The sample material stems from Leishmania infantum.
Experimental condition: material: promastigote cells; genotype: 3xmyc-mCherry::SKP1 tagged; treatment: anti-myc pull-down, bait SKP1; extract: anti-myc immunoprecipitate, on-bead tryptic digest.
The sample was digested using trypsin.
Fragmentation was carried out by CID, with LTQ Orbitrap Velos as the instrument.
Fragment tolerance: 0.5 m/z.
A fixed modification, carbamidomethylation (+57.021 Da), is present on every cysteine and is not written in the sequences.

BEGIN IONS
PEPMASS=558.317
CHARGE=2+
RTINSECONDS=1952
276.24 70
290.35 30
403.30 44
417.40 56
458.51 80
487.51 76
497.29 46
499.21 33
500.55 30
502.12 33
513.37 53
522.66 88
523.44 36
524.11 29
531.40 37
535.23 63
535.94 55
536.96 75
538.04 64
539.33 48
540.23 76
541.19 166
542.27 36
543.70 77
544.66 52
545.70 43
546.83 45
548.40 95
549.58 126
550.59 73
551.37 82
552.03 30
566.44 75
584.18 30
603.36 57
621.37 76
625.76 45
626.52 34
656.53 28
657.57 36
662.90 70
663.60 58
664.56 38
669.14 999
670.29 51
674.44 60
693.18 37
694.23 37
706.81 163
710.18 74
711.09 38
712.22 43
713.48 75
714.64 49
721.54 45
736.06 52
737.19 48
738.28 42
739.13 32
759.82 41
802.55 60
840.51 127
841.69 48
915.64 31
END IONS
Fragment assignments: y3 = 417.40 | b5 = 513.37 | p-H2O++ = 549.58 | y4 = 603.36 | y5 = 674.44
Proposed peptide: SLLQAWELR (moderate) / AQLEELRQK selected as M+1 (very weak)
Another sequence also explains some of the peaks.